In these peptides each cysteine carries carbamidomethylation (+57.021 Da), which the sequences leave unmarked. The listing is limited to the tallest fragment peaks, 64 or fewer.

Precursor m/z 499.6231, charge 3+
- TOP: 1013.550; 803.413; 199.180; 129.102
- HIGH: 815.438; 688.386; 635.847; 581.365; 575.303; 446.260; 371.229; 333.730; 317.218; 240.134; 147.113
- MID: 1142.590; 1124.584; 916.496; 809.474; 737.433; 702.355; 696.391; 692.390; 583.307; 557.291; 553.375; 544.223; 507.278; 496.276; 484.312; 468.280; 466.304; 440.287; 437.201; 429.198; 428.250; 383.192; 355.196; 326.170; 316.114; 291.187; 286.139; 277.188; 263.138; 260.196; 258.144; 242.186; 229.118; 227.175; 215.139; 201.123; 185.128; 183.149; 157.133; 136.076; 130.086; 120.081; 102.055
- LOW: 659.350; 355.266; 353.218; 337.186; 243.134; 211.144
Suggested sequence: IIKEPIDIEEGIK
Probability: 0.99
PTMs: none; Precursor error: -1.5 ppm; Bonds covered: 12 of 12; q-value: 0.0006; Protein match: Succinate--CoA ligase [ADP-forming] subunit beta, mitochondrial (SUCLA2, Q9P2R7); Position in protein: 203-215; Specificity: one end was not made by the enzyme; Residues whose order the peaks leave open: none
Peaks accounted for: [(102.055, "immonium E"), (129.102, "y1-H2O"), (130.086, "y1-NH3"), (147.113, "y1"), (183.149, "internal-PI-CO"), (199.180, "a2"), (201.123, "internal-ID-CO"), (211.144, "internal-PI"), (215.139, "internal-IE-CO"), (227.175, "b2"), (229.118, "internal-ID"), (240.134, "internal-KE-H2O"), (242.186, "y2-H2O"), (243.134, "internal-IE"), (258.144, "internal-KE"), (260.196, "y2"), (291.187, "b5^2"), (316.114, "internal-EEG"), (317.218, "y3"), (326.170, "internal-PID"), (337.186, "internal-KEP-H2O"), (353.218, "internal-IKE-H2O"), (355.196, "internal-KEP"), (355.266, "b3"), (371.229, "internal-IKE"), (428.250, "y4-H2O"), (429.198, "internal-IEEG"), (446.260, "y4"), (466.304, "b4-H2O"), (468.280, "internal-IKEP"), (484.312, "b4"), (507.278, "y9^2"), (557.291, "y5-H2O"), (575.303, "y5"), (581.365, "b5"), (635.847, "y11^2"), (688.386, "y6"), (692.390, "y12^2"), (803.413, "y7"), (809.474, "b7"), (916.496, "y8"), (1013.550, "y9"), (1124.584, "y10-H2O"), (1142.590, "y10")]

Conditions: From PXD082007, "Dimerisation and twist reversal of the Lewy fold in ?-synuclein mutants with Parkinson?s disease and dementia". The biological source of the sample is Homo sapiens. The peptides come from proteins digested with trypsin. Spectra were acquired by HCD fragmentation.